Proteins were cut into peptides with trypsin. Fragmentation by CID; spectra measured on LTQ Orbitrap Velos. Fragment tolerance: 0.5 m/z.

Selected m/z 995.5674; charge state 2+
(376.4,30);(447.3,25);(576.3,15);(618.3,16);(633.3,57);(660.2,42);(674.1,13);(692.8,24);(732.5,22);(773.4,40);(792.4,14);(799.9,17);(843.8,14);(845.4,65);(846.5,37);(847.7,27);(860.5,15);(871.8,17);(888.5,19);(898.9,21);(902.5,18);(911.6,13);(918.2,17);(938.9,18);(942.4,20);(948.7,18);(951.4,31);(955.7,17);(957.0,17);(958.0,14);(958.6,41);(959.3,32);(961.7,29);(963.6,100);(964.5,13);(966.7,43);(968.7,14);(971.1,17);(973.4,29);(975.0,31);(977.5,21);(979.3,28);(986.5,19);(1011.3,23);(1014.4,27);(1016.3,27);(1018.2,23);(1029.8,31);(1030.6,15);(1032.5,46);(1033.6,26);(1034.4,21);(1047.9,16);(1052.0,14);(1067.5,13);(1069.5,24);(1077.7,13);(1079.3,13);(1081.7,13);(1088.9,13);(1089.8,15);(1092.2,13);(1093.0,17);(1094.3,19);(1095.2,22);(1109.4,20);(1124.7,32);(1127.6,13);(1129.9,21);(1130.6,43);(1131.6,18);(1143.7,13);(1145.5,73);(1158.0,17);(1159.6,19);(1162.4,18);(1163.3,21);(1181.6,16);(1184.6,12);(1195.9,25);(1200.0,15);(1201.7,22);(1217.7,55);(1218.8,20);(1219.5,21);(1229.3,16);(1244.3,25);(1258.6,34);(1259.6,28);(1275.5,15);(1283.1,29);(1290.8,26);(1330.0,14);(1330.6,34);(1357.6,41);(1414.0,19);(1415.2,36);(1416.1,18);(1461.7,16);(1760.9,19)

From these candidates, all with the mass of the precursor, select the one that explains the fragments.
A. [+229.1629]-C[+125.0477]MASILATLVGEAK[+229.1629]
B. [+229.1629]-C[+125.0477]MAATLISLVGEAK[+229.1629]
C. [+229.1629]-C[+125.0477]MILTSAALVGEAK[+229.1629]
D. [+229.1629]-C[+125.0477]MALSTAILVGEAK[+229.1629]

D, which is [+229.1629]-C[+125.0477]MALSTAILVGEAK[+229.1629].

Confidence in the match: secure
Peak labels: 1145.5 b8 | 845.4 y6 | 633.3 y4 | 1217.7 y10 | 1032.5 b7 | 1130.6 y9 | 660.2 b3 | 958.6 y7 | 1357.6 b10 | 773.4 b4 | 846.5 y6 isotope | 1258.6 b9 | 1330.6 y11 | 1029.8 y8 | 376.4 y1 | 1259.6 b9 isotope | 1014.4 b7-H2O | 1033.6 b7 isotope | 447.3 y2 | 732.5 y5 | 1218.8 y10 isotope | 986.5 parent-H2O 2+ | 1131.6 y9 isotope | 860.5 b5 | 576.3 y3 | 1030.6 y8 isotope | 1127.6 b8-H2O